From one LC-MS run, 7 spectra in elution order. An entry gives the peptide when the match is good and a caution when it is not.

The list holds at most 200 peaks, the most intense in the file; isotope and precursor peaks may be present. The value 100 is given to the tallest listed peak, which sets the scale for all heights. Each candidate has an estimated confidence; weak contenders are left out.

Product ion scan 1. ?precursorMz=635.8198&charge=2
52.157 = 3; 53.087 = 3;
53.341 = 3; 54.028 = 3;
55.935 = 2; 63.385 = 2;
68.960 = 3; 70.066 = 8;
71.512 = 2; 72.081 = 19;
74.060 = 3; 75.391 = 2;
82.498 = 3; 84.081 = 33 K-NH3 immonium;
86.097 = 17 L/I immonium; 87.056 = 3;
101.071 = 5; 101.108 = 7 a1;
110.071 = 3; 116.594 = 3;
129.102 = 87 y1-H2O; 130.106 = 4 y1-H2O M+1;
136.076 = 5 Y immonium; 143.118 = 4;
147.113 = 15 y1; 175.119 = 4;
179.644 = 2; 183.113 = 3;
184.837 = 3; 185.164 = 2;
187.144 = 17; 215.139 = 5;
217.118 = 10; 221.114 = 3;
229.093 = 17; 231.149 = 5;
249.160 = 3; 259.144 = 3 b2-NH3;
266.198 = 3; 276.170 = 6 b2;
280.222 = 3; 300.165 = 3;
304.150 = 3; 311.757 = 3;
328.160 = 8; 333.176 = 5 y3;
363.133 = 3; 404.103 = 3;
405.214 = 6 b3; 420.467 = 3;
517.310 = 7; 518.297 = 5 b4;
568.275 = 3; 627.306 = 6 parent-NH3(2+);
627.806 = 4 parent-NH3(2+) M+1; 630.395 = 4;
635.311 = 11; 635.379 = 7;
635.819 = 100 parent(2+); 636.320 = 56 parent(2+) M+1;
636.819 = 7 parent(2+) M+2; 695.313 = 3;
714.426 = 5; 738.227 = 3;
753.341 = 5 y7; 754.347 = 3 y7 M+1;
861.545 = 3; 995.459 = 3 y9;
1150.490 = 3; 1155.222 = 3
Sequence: KFEIGEAYGEK
Probability correct: 99%
Intensity explained: 62%; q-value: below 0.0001; Protein match: WD-repeat protein (CNAG_01547, J9VTG9); Location: 349-359; Neutral mass: 1269.625 Da

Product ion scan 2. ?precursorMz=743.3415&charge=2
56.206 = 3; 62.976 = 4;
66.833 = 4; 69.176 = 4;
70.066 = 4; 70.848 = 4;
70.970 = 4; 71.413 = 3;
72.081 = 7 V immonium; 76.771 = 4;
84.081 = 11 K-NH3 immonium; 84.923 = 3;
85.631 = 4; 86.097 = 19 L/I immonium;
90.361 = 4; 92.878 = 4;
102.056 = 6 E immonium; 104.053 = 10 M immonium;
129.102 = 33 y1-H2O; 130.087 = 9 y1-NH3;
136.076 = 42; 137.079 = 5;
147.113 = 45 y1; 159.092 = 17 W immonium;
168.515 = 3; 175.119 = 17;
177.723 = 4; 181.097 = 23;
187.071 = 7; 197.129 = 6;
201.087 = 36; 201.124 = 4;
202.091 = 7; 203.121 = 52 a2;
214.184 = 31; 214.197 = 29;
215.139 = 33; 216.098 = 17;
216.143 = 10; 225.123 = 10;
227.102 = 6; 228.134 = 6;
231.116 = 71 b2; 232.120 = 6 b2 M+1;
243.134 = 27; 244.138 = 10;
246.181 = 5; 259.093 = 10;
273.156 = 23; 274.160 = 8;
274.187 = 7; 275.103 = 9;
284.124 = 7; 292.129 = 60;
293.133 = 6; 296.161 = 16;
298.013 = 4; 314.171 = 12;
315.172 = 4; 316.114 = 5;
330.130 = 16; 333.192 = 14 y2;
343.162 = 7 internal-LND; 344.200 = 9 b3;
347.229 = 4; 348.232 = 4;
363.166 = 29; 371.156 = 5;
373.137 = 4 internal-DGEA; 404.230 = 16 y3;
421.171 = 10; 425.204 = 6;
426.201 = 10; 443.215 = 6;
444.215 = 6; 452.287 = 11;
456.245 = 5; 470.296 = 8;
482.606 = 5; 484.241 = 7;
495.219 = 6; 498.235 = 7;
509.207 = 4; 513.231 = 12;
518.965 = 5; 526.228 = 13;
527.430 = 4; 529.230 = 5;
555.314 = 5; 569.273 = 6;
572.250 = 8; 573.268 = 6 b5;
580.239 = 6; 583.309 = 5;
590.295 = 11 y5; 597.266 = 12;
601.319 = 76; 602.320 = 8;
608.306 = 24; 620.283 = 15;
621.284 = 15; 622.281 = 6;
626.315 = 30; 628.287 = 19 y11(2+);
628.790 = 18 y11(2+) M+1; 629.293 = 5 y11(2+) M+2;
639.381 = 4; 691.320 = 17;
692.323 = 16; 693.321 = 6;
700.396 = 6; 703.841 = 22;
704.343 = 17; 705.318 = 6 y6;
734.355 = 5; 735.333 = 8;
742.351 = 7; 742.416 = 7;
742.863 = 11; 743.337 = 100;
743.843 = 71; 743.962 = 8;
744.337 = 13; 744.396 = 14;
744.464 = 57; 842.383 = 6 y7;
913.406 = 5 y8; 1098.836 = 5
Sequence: MVLNDAHDGEAWK
Probability correct: 99%
Intensity explained: 23%; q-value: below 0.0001; Protein match: Dolichyl-phosphate-mannose--protein mannosyltransferase (CNAG_00996, J9VNY5); Location: 449-461; Neutral mass: 1484.668 Da
Likely co-fragmented peptide: ELAEEGYAGC(cam)EVR, 2+, precursor 741.83. Ions: 175.119: y1, 243.134: b2, 274.187: y2, 314.171: b3, 443.215: b4, 620.283: y5, 691.320: y6

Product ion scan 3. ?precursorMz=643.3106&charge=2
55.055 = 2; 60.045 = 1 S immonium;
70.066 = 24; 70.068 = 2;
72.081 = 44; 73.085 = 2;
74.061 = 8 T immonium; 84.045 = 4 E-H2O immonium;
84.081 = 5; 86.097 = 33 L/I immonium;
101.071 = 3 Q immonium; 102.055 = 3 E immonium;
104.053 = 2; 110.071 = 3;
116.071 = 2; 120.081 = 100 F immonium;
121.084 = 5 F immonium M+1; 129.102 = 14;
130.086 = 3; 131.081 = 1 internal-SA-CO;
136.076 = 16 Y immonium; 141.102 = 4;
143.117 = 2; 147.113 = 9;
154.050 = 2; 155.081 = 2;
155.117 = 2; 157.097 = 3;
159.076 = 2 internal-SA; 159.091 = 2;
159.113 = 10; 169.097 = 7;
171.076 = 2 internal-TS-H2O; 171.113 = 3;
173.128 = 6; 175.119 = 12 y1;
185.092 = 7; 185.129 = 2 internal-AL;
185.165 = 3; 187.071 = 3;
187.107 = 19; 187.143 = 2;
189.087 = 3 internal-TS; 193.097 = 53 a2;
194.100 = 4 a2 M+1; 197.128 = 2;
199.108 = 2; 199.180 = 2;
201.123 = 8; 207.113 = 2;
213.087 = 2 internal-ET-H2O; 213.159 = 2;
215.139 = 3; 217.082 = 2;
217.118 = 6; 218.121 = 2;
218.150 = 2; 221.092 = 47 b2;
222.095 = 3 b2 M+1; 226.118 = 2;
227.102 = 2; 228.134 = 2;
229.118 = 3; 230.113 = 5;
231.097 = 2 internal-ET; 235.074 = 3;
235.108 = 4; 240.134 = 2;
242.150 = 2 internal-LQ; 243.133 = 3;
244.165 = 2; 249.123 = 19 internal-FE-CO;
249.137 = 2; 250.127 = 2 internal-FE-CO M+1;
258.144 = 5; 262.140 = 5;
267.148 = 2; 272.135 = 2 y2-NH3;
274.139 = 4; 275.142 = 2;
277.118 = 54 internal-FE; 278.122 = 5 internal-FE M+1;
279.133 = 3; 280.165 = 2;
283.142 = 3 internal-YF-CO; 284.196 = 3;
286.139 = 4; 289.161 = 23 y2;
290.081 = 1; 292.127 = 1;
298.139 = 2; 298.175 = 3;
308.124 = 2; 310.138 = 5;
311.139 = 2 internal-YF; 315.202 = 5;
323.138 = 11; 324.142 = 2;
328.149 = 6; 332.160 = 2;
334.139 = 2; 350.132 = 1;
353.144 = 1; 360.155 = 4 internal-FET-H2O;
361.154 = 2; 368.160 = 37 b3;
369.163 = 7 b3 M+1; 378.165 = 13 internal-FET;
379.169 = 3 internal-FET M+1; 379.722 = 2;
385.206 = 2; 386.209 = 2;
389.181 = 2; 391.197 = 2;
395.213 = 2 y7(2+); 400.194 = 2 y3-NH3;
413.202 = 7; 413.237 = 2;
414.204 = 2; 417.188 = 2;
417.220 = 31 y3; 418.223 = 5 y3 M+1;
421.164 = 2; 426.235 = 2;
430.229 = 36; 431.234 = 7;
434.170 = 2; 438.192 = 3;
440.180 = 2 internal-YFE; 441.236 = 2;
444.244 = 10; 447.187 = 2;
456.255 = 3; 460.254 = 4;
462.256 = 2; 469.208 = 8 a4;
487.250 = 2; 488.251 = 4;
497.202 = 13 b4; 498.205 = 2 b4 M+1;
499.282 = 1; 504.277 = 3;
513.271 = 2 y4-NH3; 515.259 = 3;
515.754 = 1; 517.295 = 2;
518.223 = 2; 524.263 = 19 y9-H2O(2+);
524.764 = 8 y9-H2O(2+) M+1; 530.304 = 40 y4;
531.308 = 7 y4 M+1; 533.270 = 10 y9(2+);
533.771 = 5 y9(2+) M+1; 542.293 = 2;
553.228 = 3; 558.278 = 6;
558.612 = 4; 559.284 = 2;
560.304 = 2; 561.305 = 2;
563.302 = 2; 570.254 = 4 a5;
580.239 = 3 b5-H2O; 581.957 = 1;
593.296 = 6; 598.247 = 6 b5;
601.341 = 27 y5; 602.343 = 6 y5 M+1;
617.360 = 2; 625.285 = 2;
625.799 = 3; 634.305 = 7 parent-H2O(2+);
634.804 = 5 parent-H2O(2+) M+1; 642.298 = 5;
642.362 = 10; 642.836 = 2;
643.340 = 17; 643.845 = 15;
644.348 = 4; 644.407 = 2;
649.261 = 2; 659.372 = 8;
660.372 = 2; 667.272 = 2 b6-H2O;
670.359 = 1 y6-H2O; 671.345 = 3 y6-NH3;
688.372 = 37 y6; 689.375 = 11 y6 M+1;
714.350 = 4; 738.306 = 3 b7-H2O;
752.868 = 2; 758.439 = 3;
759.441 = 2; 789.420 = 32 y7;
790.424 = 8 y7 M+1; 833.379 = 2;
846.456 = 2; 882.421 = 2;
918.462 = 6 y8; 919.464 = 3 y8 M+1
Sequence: GYFETSALQNR
Probability correct: 99%
Intensity explained: 59%; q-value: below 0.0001; Protein match: Rho family protein (CNAG_06606, J9VN71); Location: 160-170; Neutral mass: 1284.607 Da

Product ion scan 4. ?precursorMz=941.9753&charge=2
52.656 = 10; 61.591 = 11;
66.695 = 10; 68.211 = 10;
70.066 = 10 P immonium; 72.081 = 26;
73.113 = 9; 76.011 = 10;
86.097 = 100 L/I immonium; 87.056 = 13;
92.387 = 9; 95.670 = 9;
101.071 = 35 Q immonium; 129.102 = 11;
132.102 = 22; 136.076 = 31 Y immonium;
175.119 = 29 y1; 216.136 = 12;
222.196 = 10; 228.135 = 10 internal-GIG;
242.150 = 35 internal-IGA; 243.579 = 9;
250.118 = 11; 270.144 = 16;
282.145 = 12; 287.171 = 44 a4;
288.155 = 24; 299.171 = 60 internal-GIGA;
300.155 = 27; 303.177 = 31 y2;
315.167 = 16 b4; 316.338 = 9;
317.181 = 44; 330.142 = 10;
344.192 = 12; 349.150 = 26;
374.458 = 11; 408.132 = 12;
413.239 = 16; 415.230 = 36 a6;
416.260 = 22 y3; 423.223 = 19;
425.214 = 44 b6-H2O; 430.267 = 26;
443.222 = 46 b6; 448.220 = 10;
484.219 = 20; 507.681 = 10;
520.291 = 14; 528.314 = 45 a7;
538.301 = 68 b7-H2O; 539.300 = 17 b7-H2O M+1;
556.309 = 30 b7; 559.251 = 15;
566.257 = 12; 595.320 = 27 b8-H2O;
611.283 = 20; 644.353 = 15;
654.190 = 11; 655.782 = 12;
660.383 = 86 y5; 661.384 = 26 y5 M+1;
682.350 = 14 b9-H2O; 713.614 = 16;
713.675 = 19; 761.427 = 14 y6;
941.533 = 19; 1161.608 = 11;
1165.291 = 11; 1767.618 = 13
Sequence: GSGIGALGSGSDYTPFLQR
Probability correct: 90%
Intensity explained: 56%; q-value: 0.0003; Protein match: Membrane protein (CNAG_00309, J9VEK1); Location: 627-645; Neutral mass: 1881.936 Da

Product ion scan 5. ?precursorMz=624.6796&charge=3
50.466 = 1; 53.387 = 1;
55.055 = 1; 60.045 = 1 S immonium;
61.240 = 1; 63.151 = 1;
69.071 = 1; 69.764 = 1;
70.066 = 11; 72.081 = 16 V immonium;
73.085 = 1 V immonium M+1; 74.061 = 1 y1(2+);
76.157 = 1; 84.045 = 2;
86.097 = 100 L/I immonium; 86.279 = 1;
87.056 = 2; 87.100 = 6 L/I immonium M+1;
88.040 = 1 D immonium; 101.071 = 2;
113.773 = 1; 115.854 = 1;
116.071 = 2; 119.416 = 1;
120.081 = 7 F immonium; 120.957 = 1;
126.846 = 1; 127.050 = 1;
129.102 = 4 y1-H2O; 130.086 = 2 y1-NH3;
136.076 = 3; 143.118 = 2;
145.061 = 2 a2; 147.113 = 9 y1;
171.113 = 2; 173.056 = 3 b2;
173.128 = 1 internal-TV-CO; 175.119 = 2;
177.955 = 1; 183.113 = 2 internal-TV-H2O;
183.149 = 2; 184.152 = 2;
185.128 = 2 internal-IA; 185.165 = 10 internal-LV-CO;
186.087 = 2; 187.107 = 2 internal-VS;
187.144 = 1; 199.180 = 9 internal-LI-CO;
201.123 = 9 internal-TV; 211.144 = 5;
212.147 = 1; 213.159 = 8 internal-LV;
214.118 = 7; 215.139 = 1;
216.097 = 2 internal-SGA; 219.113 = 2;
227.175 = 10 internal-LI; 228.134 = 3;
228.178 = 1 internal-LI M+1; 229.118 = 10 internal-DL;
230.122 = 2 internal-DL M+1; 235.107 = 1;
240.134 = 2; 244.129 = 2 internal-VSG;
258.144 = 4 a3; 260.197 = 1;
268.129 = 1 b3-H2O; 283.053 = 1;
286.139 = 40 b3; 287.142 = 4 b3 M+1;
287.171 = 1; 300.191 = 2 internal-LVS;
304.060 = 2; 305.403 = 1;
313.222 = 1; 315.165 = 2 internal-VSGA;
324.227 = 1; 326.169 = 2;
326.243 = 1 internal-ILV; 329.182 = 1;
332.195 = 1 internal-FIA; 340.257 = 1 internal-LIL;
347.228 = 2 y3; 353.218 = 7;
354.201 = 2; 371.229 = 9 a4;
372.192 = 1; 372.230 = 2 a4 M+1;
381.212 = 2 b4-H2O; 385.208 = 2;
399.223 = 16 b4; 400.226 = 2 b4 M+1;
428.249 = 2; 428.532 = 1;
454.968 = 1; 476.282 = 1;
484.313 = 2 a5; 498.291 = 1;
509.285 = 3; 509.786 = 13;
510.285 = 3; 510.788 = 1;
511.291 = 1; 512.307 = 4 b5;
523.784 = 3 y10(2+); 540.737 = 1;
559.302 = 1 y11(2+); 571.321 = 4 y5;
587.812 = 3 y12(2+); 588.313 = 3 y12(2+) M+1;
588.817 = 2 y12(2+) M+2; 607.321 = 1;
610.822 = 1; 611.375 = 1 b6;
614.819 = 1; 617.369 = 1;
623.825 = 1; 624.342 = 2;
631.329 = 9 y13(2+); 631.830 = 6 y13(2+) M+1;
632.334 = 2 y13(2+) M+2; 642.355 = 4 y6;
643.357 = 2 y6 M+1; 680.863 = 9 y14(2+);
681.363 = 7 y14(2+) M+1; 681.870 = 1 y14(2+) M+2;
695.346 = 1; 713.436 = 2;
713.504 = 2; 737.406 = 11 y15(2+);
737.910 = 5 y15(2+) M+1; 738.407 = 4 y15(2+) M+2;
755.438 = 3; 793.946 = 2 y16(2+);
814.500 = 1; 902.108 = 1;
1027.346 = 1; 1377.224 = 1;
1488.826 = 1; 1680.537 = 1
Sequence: GDLILVSGASGFIASHTVK
Probability correct: 99%
Intensity explained: 73%; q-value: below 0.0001; Protein match: D-lactaldehyde dehydrogenase (CNAG_02182, J9VN11); Location: 7-25; Neutral mass: 1871.017 Da

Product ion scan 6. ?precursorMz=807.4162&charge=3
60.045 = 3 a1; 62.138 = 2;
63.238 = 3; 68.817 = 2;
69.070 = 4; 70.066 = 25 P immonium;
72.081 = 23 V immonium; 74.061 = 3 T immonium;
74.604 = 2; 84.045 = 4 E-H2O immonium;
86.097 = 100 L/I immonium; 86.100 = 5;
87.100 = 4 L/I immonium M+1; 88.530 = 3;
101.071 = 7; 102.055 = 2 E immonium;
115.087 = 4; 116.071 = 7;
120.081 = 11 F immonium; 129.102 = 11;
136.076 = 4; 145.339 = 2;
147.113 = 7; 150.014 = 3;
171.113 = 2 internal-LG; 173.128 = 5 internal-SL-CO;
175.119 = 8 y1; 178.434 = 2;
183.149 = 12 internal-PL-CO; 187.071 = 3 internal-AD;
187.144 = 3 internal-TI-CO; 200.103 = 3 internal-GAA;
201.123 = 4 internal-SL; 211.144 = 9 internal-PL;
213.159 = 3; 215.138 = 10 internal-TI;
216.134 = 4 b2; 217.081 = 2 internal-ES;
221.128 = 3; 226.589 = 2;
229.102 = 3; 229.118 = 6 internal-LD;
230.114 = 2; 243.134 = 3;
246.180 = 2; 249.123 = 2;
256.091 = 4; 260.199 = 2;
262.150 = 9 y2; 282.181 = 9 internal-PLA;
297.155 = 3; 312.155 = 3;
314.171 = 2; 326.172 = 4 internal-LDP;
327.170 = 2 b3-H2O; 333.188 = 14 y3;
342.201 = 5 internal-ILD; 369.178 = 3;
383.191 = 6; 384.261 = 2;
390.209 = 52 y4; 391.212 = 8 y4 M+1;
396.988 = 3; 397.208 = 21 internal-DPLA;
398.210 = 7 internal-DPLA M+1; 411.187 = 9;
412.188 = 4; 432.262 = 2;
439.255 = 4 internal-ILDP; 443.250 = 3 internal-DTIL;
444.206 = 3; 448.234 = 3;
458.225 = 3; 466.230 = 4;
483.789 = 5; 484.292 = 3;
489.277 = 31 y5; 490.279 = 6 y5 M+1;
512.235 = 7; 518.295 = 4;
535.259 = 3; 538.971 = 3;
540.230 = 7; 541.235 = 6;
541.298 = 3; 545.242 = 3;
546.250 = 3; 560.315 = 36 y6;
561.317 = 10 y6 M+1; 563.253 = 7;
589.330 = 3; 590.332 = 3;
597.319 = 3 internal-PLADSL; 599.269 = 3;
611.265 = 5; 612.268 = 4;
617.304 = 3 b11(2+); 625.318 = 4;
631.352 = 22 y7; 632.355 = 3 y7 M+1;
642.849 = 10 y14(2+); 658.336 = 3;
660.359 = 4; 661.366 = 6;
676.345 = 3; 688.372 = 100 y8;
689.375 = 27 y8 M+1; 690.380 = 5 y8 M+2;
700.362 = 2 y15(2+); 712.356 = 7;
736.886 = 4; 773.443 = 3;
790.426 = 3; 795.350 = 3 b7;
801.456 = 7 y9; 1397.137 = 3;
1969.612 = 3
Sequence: SKESFDTILDPLADSLGAAVGASR
Probability correct: 99%
Intensity explained: 72%; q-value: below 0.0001; Protein match: Probable electron transfer flavoprotein subunit alpha (CNAG_06806, J9VKA2); Location: 237-260; Neutral mass: 2419.227 Da

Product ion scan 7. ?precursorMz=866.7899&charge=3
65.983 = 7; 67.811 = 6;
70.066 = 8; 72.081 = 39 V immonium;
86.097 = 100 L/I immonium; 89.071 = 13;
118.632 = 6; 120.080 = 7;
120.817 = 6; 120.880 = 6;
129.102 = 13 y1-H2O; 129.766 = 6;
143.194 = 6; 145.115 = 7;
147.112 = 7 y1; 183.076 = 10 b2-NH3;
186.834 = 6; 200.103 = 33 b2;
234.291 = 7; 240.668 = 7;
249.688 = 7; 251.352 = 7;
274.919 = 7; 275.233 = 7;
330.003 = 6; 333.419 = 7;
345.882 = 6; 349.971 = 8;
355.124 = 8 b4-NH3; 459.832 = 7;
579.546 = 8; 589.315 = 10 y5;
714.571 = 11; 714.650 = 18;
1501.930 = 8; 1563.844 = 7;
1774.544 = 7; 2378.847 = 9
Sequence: AQGDVEKVENELGSIVEIVIEEAK
Probability correct: 60%
Neutral mass: 2597.348 Da

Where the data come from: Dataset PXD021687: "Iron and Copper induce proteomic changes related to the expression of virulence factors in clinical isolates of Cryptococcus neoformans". Sample from Cryptococcus neoformans VNI. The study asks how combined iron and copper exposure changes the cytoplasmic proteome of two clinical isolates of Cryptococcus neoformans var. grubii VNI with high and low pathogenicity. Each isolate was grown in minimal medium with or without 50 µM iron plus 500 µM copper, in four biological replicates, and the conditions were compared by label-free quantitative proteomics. Digestion protease: trypsin. MS used: Q Exactive HF.